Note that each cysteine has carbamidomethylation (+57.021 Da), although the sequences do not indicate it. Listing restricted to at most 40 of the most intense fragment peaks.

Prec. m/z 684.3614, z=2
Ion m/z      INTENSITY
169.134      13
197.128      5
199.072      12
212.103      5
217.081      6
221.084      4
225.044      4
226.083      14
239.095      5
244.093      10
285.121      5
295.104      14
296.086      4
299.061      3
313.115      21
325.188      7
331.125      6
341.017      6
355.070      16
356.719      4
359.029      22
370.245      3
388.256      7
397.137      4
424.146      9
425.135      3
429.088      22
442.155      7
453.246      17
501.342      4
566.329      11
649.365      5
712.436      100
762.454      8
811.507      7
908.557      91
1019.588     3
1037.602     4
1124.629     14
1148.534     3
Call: ENSEPVPNIQIK (confidence 0.99)
Modifications: none
Theoretical neutral mass: 1366.7092 Da
Matched intensity: 74%
Organism: Trichoplusia ni
Observed mass: 1366.708 Da
Order not fixed by the main ion series: E1-N2, P7-N8, Q10-K12
Matched peaks: {"PV-CO internal": 169.134, "PV internal": 197.128, "SE-H2O internal": 199.072, "PN internal": 212.103, "SE internal": 217.081, "b2-H2O": 226.083, "b2": 244.093, "b3-H2O": 313.115, "PNI internal": 325.188, "b3": 331.125, "y6^2+": 356.719, "y3-H2O": 370.245, "y3": 388.256, "b4-H2O": 442.155, "PNIQ internal": 453.246, "y4": 501.342, "PNIQI internal": 566.329, "PVPNIQ internal": 649.365, "y6": 712.436, "y7": 811.507, "y8": 908.557, "y9-H2O": 1019.588, "y9": 1037.602, "y10": 1124.629}

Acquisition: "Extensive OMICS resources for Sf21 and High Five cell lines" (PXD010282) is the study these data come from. Species listed for the study: Spodoptera frugiperda and Trichoplusia ni. Conditions of this sample: strain: High Five; material: cells; extract: tryptic peptides, high pH reversed-phase prefractionated; method: MaxQuant Andromeda peak list, HCD FTMS. The sample was digested using trypsin. Fragment m/z values are singly charged equivalents where a charge could be assigned, and as recorded otherwise.